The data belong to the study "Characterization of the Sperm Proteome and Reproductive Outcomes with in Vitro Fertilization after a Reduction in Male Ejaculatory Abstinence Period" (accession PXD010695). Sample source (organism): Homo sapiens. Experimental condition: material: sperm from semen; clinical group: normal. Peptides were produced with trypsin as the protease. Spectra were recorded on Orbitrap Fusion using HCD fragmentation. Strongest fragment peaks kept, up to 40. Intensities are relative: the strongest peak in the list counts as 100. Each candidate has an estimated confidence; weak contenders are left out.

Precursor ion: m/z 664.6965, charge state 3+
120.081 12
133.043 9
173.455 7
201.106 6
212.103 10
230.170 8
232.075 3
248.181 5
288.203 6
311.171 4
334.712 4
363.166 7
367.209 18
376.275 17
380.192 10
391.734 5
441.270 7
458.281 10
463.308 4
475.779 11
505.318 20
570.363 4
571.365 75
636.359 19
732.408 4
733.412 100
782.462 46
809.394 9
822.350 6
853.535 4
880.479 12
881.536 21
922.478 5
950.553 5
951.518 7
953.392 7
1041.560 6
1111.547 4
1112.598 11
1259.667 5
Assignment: [TMT6plex]-DLLPNVC[Carbamidomethyl]AFPMEK[TMT6plex]
Match confidence: high, 99%
Modifications: a TMT 6/10/11-plex tag on the N-terminus, carbamidomethylation on C7 and a TMT 6/10/11-plex tag on K13; Molecular formula: C84[13C]8H148N18[15N]2O24S2; Calculated monoisotopic mass: 1991.0626 Da; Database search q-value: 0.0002; From protein: Kunitz-type protease inhibitor 3 (SPINT3, P49223); Protein positions: 30-42; Organism: Homo sapiens; Precursor neutral mass: 1991.068 Da
Fragment annotation: 120.081 (imm. F), 133.043 (imm. C(cam)), 212.103 (internal PN), 230.170 (tag ion), 232.075 (internal C[Carbamidomethyl]A), 311.171 (internal PNV), 367.209 (y4^2), 376.275 (y1), 458.281 (b2), 505.318 (y2), 571.365 (b3), 636.359 (y3), 733.412 (y4), 782.462 (b5), 853.535 (a6), 880.479 (y5), 881.536 (b6), 951.518 (y6), 1041.560 (b7), 1111.547 (y7), 1112.598 (b8), 1259.667 (b9)